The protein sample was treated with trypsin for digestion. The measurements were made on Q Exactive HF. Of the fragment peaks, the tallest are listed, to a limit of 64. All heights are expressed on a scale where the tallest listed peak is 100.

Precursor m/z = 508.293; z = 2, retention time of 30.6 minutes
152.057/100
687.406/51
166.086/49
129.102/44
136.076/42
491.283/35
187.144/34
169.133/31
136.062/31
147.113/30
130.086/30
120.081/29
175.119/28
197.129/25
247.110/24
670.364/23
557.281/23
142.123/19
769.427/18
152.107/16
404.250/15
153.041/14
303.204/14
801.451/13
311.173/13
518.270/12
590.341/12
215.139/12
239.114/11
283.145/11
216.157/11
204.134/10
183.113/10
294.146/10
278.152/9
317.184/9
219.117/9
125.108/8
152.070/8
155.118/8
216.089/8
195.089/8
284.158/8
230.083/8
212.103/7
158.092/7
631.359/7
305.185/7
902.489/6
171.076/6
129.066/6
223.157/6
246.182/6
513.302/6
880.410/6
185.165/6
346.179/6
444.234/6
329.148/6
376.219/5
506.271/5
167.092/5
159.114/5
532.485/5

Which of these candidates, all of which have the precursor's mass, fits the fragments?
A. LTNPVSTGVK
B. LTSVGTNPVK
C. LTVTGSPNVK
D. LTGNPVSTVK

The peptide is LTNPVSTGVK (A).

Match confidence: 0.99
Interpreted peaks: y1-H2O = 129.102, y1-NH3 = 130.086, y1 = 147.113, a2 = 187.144, b2-H2O = 197.129, b2 = 215.139, y2 = 246.182, y3 = 303.204, b3-H2O = 311.173, y4 = 404.250, y5 = 491.283, y7 = 687.406, y8 = 801.451, y9 = 902.489